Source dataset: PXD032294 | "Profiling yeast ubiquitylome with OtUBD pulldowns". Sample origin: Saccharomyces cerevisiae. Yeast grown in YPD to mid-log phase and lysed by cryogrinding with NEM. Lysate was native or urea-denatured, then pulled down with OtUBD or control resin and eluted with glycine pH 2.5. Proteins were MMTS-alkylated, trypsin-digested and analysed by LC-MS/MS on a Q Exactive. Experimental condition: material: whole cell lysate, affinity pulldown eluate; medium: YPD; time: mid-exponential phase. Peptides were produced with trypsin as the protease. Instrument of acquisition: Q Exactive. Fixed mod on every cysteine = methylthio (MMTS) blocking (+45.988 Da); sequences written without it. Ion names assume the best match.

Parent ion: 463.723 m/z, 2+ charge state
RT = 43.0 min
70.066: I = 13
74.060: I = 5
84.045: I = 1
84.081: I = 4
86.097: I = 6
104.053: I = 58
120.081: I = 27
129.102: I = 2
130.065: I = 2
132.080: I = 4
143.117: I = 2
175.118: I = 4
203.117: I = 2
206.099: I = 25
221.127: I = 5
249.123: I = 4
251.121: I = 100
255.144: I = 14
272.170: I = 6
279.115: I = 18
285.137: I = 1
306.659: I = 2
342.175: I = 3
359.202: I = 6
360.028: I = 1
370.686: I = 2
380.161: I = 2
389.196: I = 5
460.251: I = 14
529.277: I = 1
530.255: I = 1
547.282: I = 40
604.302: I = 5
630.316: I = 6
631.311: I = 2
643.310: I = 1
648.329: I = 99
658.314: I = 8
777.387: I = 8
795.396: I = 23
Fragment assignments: y1 +R = 175.118, y2 +P = 272.170, y3 +S = 359.202, y4 +T = 460.251, y5 +S = 547.282, y6 +T = 648.329, y7 +F = 795.396, b2 +MF = 279.115, b3 +T = 380.161, y2-NH3 = 255.144, y3-NH3 = 342.175, y5-NH3 = 530.255, y6-H2O = 630.316, y7-H2O = 777.387, y7-H2O^2 = 389.196, a2 = 251.121, int FT-CO = 221.127, int FT = 249.123, immonium P = 70.066, immonium T = 74.060, immonium M = 104.053, immonium F = 120.081
What it could be:
- MFTSTSPR (confidence 0.99)
PTMs: none | Elemental formula: C39H63N11O13S | Theoretical neutral mass: 925.4328 Da | Share of listed intensity explained: 87% | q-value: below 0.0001 | Measured neutral mass: 925.431 Da | Residues the ladder does not order: none